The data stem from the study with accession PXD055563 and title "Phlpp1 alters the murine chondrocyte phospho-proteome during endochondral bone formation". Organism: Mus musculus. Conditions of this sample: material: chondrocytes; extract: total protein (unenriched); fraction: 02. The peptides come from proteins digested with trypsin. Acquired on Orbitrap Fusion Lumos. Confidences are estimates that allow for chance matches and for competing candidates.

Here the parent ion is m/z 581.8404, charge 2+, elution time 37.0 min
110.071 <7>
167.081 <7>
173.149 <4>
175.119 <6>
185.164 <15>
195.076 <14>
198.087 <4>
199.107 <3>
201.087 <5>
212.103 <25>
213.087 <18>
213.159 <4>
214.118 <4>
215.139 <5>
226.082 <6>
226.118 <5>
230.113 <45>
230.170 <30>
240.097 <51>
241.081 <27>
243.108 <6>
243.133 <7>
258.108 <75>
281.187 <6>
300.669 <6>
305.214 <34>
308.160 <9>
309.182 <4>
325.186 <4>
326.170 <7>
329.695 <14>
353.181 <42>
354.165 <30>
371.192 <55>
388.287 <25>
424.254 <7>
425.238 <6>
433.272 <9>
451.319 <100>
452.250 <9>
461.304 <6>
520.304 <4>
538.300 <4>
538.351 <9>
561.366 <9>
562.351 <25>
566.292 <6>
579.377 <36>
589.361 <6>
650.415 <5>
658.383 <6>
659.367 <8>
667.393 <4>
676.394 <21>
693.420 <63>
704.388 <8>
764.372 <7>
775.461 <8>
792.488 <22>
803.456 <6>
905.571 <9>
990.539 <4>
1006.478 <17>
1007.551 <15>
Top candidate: QELVNQK(+304.21) - 0.99
PTMs: a TMTpro tag on K7 | Chemical formula: C44[13C]7H88N12[15N]2O16 | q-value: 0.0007 | From protein: Phosphatidylinositol transfer protein alpha isoform (Pitpna, P53810) | Residues: 180-186
Matched peaks: y1 +K(+304.21) 451.319 | y2 +Q 579.377 | y3 +N 693.420 | y4 +V 792.488 | y5 +L 905.571 | b2 +QE 258.108 | b3 +L 371.192 | y2-H2O 561.366 | y2-NH3 562.351 | y3-NH3 676.394 | y4-NH3 775.461 | b2-H2O 240.097 | b2-NH3 241.081 | b3-H2O 353.181 | b3-NH3 354.165 | b4-H2O 452.250 | b5-H2O 566.292 | a2 230.113 | LV-CO internal 185.164 | LV internal 213.159 | VN internal 214.118 | EL-CO internal 215.139 | NQ internal 243.108 | EL internal 243.133 | cleaved tag 305.214